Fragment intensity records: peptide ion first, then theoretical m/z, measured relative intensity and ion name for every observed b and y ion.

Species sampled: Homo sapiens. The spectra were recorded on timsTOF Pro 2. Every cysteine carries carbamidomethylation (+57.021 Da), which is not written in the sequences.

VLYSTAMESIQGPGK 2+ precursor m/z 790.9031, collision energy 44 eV
213.160	345	b2
301.187	345	y3
358.208	375	y4
376.223	507	b3
486.267	735	y5
635.340	338	b6
686.383	661	y7
815.426	463	y8
895.423	360	b8
946.466	463	y9
1017.503	338	y10
1118.551	330	y11
1205.583	617	y12
1368.646	999	y13

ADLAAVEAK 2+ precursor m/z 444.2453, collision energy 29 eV
218.150	999	y2
300.155	864	b3
347.193	615	y3
371.193	864	b4
442.230	202	b5
446.261	653	y4
517.298	567	y5
588.335	855	y6
701.419	384	y7
741.378	538	b8
816.446	701	y8

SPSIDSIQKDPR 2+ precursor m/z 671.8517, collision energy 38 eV
272.172	999	y2
385.208	980	b4
387.199	611	y3
500.235	712	b5
515.294	574	y4
587.267	555	b6
643.352	796	y5
700.351	675	b7
756.436	407	y6
828.410	379	b8
843.468	620	y7
956.505	240	b9
958.495	647	y8
1071.532	629	b10
1071.579	888	y9
1158.611	629	y10

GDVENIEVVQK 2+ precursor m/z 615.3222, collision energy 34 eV
374.240	494	y3
473.308	831	y4
515.210	683	b5
602.351	558	y5
628.294	315	b6
715.435	852	y6
757.336	389	b7
829.478	789	y7
856.405	620	b8
955.473	831	b9
958.520	999	y8

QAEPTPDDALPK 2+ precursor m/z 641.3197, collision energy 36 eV
329.146	458	b3
543.314	465	y5
624.299	762	b6
755.393	999	y7
953.494	900	y9
1082.536	480	y10

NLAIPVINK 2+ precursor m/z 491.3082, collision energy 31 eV
228.134	240	b2
261.156	250	y2
299.171	463	b3
374.240	229	y3
412.255	259	b4
473.308	163	y4
509.308	166	b5
570.361	999	y5
683.445	117	y6
754.482	580	y7
867.566	158	y8

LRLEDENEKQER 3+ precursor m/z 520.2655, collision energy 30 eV
304.162	327	y2
314.177	672	b5^2
383.277	307	b3
432.220	512	y3
466.725	397	y7^2
512.319	500	b4
524.239	551	y8^2
560.315	999	y4
564.288	551	b9^2
627.346	615	b5
628.318	557	b10^2
645.302	685	y10^2
689.358	557	y5
692.839	320	b11^2
756.389	512	b6
803.401	666	y6
870.432	743	b7
932.443	122	y7
999.474	199	b8
1047.470	487	y8

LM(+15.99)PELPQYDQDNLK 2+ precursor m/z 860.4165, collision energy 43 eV
374.240	507	y3
487.222	330	b4
489.267	323	y4
600.306	301	b5
617.325	661	y5
732.352	779	y6
825.417	595	b7
895.416	330	y7
988.481	397	b8
1120.527	999	y9
1233.611	279	y10
1362.654	367	y11
1459.706	191	y12

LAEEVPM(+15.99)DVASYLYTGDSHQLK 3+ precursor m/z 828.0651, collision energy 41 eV
314.171	405	b3
443.214	225	b4
443.225	289	y8^2
524.757	285	y9^2
525.314	301	y4
542.282	80	b5
612.346	345	y5
639.335	237	b6
706.346	369	y12^2
727.373	281	y6
741.865	365	y13^2
784.395	349	y7
786.370	297	b7
791.399	36	y14^2
848.912	333	y15^2
885.442	108	y8
901.397	92	b8
970.957	999	y17^2
1020.491	180	y18^2
1048.506	309	y9
1085.012	36	y19^2
1149.533	257	y20^2
1158.535	225	b11
1161.590	269	y10
1324.653	229	y11
1411.685	185	y12
1482.722	128	y13